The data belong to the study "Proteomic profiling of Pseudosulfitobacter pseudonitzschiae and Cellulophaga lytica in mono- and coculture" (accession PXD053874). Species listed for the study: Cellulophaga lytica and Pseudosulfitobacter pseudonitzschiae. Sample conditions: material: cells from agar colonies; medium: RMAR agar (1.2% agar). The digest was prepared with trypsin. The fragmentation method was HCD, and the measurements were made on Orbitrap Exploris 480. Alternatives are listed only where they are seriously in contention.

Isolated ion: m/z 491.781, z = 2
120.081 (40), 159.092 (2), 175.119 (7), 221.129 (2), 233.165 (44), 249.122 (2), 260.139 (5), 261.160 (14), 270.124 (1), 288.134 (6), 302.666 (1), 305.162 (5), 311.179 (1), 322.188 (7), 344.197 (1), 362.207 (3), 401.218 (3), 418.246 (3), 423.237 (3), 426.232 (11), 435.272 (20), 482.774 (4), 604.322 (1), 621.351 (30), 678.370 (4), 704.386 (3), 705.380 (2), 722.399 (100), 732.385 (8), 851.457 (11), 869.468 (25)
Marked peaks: 120.081: imm F, 159.092: imm W, 175.119: y1+, 221.129: int. FT-CO, 233.165: a2+, 249.122: int. FT, 260.139: int. TW-CO, 261.160: b2+, 270.124: int. TW-H2O, 288.134: int. TW, 302.666: y4-NH3++, 305.162: y2-NH3+, 311.179: y4++, 322.188: y2+, 344.197: b3-H2O+, 362.207: b3+, 401.218: int. TWL, 418.246: y3-NH3+, 426.232: y6-H2O++, 435.272: y3+, 482.774: prec-H2O++, 604.322: y4-NH3+, 621.351: y4+, 704.386: y5-H2O+, 722.399: y5+, 851.457: y6-H2O+, 869.468: y6+
Candidates, best first: {"LFTWLFR": "99%"}
Mods: none
Formula: C51H71N11O9
Theoretical neutral mass: 981.5436 Da
Matched intensity: 96%
Bonds covered: 6 of 6
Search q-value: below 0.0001
Protein's organism: Cellulophaga lytica
Residues whose order the peaks leave open: none